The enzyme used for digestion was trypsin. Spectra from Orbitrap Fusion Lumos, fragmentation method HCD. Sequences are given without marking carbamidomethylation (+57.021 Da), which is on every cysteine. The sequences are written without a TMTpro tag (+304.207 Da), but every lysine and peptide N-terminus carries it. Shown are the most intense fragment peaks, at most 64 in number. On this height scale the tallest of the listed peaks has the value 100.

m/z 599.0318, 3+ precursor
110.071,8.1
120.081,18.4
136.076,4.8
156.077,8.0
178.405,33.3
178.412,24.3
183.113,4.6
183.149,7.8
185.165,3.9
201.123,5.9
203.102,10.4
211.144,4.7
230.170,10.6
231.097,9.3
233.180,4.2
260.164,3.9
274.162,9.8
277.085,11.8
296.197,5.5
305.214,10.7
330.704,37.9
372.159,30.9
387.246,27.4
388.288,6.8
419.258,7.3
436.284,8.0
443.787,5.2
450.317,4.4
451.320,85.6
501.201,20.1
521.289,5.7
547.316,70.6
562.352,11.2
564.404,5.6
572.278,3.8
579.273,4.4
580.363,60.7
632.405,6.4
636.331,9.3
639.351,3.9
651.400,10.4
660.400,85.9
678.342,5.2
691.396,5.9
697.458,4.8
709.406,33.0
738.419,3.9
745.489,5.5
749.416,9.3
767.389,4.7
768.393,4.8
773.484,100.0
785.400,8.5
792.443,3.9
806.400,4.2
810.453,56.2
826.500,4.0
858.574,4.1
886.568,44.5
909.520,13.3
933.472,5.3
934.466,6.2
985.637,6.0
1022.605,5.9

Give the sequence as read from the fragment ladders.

Charge 3+ and m/z 599.0318 put the neutral mass of the precursor at 1794.074 Da.

y series, reading in from the C-terminus, initial value water plus a proton (19.018):
y1 451.320: +432.302 = K(+304.21)
y2 580.363: +129.043 = E
y3 709.406: +129.043 = E
y4 810.453: +101.047 = T
y5 909.520: +99.067 = V
y6 1022.605: +113.085 = L/I
Beyond the last y ion, up to the whole peptide (MH+): 772.48 = an unassigned stretch

b ions read from the N-terminal end; the starting point is a proton (1.007):
b1 419.258: +418.251 = N with the terminal +304.21
b2 547.316: +128.058 = Q
b3 660.400: +113.084 = L/I
b4 773.484: +113.084 = L/I
b5 886.568: +113.084 = L/I
b6 985.637: +99.069 = V

The matched sequence, NQLLLVTEEK, has a theoretical mass of 1794.075 Da. The masses do not tell L from I, so that choice is not read from the ladders.

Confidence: secure
Identified fragments:
183.113 → int(VT-H2O)
201.123 → int(VT)
203.102 → int(TE-CO)
231.097 → int(TE)
305.214 → whole tag
419.258 → b1
451.320 → y1
547.316 → b2
562.352 → y2-H2O
580.363 → y2
632.405 → a3
660.400 → b3
691.396 → y3-H2O
709.406 → y3
745.489 → a4
773.484 → b4
792.443 → y4-H2O
810.453 → y4
858.574 → a5
886.568 → b5
909.520 → y5
985.637 → b6
1022.605 → y6